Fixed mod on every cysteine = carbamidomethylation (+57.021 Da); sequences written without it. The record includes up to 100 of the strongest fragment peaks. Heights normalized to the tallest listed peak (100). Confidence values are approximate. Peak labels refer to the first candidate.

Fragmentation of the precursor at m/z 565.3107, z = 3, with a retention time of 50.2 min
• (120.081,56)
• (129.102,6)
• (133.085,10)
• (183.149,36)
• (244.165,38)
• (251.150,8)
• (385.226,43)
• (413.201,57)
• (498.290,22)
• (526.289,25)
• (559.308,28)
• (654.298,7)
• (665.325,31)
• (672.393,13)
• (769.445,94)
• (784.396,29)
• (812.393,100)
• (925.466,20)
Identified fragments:
244.165: y2+
559.308: y5+
672.393: y6+
769.445: y7+
385.226: y7++
251.150: b2+
665.325: b6+
812.393: b7+
129.102: y1-H2O+
784.396: a7+
413.201: int PISD
526.289: int PISDI
120.081: imm. F
Assignment: LHGIEDFLPISDIPK
Confidence: 99%
Formula: C79H124N18O23; Precursor mass error: +0.9 ppm; Bonds covered: 7 of 14; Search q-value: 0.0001; Order not shown by the fragments: L1-H2, G3-D6, S11-I13, P14-K15

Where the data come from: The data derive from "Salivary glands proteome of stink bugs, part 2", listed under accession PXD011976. Biological source: Nezara viridula. Recorded for this sample: material: salivary glands; sex and stage: mature female; extract: soluble protein extract, trypsin digest. The proteins underwent trypsin digestion. The instrument was Q Exactive Plus.